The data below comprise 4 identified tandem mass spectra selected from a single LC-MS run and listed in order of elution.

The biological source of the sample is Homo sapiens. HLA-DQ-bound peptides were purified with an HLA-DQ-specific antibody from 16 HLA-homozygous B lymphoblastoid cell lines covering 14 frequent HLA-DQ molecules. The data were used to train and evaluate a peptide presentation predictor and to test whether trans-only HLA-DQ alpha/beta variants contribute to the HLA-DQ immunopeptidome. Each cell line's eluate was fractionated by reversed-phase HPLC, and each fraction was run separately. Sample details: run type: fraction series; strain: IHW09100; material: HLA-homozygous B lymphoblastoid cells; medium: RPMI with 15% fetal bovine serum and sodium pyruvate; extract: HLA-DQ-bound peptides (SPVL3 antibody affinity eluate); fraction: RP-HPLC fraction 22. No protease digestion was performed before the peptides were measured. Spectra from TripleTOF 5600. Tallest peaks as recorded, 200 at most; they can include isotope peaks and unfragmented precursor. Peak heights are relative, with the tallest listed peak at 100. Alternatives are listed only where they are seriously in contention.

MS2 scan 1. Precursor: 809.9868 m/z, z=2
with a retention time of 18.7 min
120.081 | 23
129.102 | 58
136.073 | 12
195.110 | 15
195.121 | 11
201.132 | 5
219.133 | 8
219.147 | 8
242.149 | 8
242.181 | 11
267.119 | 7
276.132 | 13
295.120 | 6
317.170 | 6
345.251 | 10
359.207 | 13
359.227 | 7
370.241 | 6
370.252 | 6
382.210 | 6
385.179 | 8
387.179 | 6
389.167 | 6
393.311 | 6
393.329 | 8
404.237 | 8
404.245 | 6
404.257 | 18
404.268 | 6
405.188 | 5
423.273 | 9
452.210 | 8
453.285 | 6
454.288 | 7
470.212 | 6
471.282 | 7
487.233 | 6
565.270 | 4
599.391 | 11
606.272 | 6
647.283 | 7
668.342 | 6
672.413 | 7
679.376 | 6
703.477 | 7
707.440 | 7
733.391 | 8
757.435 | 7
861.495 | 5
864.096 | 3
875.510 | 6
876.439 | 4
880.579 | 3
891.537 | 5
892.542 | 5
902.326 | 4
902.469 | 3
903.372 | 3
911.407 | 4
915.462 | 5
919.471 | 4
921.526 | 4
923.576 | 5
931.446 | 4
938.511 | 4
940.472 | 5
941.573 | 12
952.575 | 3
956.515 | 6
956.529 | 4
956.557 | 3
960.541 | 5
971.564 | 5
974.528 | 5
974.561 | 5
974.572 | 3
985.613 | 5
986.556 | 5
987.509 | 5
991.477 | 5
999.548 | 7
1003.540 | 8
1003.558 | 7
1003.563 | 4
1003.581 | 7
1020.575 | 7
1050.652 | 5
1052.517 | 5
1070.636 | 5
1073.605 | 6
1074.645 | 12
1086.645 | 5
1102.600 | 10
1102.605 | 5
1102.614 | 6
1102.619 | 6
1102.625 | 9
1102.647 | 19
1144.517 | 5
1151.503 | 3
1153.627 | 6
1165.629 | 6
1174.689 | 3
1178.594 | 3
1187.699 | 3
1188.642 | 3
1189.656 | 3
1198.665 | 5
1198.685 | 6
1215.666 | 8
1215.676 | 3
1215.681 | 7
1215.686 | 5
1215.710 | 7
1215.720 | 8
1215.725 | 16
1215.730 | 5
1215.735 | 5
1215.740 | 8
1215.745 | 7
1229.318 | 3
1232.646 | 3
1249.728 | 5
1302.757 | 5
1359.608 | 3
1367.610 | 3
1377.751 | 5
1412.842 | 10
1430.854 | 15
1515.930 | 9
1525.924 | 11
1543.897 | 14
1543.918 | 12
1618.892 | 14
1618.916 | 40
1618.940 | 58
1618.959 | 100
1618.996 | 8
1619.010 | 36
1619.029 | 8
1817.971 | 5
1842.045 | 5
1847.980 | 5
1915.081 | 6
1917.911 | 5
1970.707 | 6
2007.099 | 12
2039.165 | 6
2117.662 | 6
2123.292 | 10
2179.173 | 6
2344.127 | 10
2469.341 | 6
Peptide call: KLQTKEFQVLKSLG
How sure: very strong
Peak identities:
* 120.08 = immonium F
* 242.18 = b2
* 370.24 = b3
* 404.25 = y4
* 453.29 = b4-H2O
* 471.28 = b4
* 599.39 = b5
* 672.41 = b11^2
* 875.51 = b7
* 891.54 = y8
* 892.54 = y8 M+1
* 986.56 = b8-NH3
* 1003.54 = y9-NH3
* 1003.56 = b8
* 1020.58 = y9
* 1074.65 = a9
* 1102.63 = b9
* 1187.70 = a10
* 1198.69 = b10-NH3
* 1215.71 = b10
* 1232.65 = y11-NH3
* 1249.73 = y11
* 1377.75 = y12
* 1412.84 = b12-H2O
* 1430.85 = b12
* 1515.93 = a13
* 1525.92 = b13-H2O
* 1543.92 = b13
* 1618.96 = p

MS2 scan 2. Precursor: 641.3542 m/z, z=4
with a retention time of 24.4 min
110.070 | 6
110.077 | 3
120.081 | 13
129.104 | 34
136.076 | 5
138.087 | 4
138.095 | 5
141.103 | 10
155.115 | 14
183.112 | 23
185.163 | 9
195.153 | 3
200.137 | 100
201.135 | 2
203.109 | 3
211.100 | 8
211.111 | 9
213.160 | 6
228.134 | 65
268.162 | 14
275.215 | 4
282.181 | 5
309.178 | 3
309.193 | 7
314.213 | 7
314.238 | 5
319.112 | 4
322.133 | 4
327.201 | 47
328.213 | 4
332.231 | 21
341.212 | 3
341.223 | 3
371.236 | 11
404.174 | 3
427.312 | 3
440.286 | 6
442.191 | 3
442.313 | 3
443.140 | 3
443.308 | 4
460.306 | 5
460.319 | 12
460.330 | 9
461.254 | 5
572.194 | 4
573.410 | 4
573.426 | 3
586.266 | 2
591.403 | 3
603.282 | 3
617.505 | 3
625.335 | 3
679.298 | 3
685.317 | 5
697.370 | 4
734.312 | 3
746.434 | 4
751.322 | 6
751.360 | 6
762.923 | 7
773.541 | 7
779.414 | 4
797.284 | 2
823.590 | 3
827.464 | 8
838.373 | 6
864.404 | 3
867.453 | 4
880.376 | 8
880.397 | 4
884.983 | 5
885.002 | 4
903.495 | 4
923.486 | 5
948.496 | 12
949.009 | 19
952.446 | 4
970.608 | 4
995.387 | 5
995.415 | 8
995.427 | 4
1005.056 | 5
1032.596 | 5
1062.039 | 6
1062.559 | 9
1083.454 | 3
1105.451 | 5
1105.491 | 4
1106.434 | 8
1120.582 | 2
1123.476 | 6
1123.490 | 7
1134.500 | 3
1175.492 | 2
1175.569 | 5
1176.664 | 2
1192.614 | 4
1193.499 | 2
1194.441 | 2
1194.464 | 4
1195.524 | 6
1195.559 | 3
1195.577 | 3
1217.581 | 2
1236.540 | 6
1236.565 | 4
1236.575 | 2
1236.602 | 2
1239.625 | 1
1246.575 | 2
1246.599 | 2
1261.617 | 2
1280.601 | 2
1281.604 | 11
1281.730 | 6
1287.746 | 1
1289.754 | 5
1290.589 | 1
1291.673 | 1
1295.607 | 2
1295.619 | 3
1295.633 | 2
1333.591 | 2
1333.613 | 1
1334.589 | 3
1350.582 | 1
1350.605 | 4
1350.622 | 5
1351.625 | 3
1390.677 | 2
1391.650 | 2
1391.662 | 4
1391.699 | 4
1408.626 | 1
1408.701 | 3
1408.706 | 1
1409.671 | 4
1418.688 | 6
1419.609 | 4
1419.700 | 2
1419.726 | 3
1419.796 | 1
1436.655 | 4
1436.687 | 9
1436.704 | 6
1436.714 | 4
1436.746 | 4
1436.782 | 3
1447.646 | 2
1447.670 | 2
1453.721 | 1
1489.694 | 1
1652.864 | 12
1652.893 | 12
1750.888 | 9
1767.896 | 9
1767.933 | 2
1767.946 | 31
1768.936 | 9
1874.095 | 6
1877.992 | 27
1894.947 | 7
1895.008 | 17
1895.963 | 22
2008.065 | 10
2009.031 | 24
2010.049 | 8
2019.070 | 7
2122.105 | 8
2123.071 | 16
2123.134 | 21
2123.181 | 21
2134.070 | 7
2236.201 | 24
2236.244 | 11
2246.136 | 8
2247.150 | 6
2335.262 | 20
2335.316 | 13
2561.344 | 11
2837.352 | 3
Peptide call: NLVLNLQDESFTRGSDSLIKGKK
How sure: very strong
Peak identities:
* 120.08 = immonium F
* 129.10 = y1-H2O
* 185.16 = internal LV-CO
* 200.14 = a2
* 211.11 = b2-NH3
* 213.16 = internal LV
* 228.13 = b2
* 275.22 = y2
* 309.19 = b3-H2O
* 314.21 = y3-H2O
* 327.20 = b3
* 332.23 = y3
* 341.22 = internal LNL
* 440.29 = b4
* 442.31 = y4-H2O
* 443.31 = y4-NH3
* 460.32 = y4
* 573.41 = y5
* 773.54 = y7
* 948.50 = y17^2
* 949.01 = y17^2 M+1
* 1005.06 = y18^2
* 1032.60 = y10
* 1062.04 = y19^2
* 1289.75 = y12
* 1419.80 = y13-NH3
* 1436.78 = y13
* 1652.89 = y15
* 1750.89 = y16-NH3
* 1767.95 = y16
* 1768.94 = y16 M+1
* 1877.99 = y17-H2O
* 1895.96 = y17
* 2009.03 = y18
* 2010.05 = y18 M+1
* 2123.13 = y19
* 2236.20 = y20
* 2335.26 = y21

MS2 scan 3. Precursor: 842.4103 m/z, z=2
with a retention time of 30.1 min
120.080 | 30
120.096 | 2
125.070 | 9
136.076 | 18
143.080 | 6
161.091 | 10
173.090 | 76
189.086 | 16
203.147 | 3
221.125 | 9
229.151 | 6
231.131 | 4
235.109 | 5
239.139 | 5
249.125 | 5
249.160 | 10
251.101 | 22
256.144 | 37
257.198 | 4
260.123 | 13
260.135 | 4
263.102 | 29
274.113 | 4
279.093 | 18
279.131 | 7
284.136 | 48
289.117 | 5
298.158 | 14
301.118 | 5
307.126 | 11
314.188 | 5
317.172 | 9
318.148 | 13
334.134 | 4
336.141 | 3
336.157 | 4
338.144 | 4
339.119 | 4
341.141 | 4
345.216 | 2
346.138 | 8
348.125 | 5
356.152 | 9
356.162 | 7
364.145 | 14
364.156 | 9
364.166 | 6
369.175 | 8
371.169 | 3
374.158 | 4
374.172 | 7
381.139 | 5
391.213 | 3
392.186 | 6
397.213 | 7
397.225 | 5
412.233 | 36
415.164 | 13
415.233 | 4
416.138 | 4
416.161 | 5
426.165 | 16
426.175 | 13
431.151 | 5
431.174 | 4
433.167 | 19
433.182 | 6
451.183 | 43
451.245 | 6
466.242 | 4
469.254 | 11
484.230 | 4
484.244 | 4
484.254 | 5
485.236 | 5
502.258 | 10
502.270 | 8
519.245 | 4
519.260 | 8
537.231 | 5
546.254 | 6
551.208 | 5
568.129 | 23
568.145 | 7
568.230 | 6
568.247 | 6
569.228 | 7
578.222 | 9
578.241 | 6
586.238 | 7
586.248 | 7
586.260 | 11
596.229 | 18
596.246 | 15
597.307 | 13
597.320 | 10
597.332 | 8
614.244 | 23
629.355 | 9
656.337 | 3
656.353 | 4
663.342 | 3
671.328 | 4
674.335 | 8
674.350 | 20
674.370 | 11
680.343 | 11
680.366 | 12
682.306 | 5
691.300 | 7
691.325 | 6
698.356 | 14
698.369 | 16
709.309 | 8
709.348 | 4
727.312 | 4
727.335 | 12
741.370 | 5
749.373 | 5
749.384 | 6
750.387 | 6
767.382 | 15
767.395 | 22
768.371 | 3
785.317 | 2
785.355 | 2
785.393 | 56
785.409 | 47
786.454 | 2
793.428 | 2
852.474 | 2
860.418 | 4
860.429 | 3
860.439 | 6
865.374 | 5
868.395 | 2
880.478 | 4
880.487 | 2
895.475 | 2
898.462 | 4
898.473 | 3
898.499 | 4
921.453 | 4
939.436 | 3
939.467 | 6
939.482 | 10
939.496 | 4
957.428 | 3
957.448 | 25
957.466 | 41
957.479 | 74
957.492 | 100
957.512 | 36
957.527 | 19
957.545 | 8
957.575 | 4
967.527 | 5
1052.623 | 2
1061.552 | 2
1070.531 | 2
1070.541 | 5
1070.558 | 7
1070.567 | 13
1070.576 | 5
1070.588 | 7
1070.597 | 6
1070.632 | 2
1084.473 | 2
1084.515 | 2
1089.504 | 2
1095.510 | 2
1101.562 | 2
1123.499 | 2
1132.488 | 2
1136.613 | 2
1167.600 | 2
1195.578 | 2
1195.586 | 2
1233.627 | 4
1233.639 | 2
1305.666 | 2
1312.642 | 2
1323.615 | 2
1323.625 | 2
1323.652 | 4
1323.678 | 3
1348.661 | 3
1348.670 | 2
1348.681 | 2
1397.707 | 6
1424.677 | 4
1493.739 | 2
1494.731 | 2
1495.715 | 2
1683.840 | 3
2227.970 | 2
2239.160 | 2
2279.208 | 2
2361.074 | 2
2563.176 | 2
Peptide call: STFDYIPWKGQTSPG
How sure: very strong
Peak identities:
* 120.08 = immonium F
* 136.08 = immonium Y
* 161.09 = a2
* 173.09 = y2
* 189.09 = b2
* 260.12 = y3
* 314.19 = internal KGQ
* 318.15 = b3-H2O
* 336.16 = b3
* 346.14 = internal TFD-H2O
* 364.16 = internal TFD
* 374.17 = internal GQTS
* 392.19 = internal DYI
* 397.23 = internal IPW
* 412.23 = internal PWK
* 415.23 = internal KGQT
* 426.17 = internal FDY
* 433.17 = b4-H2O
* 451.18 = b4
* 469.25 = internal PWKG
* 546.25 = y6
* 586.25 = a5
* 596.23 = b5-H2O
* 597.32 = internal PWKGQ
* 614.24 = b5
* 656.34 = y7-H2O
* 674.35 = y7
* 698.37 = internal PWKGQT
* 709.31 = b6-H2O
* 727.34 = b6
* 860.44 = y8
* 939.47 = y9-H2O
* 957.48 = y9
* 1070.57 = y10
* 1167.60 = a10
* 1195.58 = b10
* 1233.63 = y11
* 1323.65 = b11
* 1348.66 = y12
* 1424.68 = b12
* 1493.74 = b13-H2O
* 1494.73 = b13-H2O M+1
* 1495.72 = y13

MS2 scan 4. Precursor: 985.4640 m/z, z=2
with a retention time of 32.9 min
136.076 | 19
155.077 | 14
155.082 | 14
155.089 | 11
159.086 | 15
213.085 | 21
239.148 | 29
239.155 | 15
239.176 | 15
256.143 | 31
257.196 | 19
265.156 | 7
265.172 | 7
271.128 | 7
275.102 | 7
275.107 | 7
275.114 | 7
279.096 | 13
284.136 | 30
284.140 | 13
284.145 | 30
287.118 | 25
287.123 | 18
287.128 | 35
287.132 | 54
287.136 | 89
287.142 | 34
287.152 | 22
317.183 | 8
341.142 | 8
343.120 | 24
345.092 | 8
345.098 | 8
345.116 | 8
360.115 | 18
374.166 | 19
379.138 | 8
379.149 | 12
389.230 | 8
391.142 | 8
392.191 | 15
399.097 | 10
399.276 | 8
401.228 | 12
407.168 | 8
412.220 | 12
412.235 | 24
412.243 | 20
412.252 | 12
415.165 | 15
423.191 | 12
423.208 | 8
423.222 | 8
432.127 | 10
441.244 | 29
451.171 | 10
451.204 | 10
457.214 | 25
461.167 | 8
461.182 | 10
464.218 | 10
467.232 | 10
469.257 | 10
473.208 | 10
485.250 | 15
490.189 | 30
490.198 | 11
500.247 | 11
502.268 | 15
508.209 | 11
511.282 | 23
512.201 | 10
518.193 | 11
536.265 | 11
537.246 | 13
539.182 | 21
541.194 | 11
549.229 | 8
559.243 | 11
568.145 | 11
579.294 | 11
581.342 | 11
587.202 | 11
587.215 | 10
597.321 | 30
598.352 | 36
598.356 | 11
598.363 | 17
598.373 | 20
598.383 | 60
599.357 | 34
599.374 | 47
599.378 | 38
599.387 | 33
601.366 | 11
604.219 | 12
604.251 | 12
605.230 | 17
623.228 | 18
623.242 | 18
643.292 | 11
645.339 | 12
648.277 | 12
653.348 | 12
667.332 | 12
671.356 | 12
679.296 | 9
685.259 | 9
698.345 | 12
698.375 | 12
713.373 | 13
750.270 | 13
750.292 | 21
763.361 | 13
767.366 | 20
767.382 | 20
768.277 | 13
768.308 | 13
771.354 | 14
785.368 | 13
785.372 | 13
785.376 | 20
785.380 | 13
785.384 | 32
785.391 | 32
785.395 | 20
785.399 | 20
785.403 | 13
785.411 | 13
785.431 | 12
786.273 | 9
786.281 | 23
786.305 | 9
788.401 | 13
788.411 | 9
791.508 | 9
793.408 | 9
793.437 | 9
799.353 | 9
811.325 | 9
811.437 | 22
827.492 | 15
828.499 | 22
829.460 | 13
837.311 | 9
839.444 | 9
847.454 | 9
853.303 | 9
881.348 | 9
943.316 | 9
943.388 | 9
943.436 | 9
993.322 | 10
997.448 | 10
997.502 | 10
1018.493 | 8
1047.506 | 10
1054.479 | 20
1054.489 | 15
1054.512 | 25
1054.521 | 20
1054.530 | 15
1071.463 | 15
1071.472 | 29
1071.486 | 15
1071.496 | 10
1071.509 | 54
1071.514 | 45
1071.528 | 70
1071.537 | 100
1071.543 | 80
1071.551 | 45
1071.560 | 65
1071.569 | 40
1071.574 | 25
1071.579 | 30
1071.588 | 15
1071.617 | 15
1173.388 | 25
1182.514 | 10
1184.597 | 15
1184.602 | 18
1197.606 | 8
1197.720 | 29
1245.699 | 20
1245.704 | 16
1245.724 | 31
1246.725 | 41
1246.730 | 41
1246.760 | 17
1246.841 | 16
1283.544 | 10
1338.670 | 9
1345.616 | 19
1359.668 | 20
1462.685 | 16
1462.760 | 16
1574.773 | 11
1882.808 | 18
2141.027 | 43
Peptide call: DGSTFDYIPWKGQTSPGN
How sure: strong
Peak identities:
* 136.08 = immonium Y
* 287.14 = y3
* 343.12 = b4-H2O
* 374.17 = y4
* 457.21 = y5-H2O
* 490.19 = b5-H2O
* 508.21 = b5
* 536.27 = y10^2
* 605.23 = b6-H2O
* 623.23 = b6
* 768.28 = b7-H2O
* 771.35 = y8-NH3
* 786.28 = b7
* 788.40 = y8
* 881.35 = b8-H2O
* 1054.49 = y10-NH3
* 1071.53 = y10
* 1182.51 = b10
* 1184.60 = y11
* 1462.69 = y13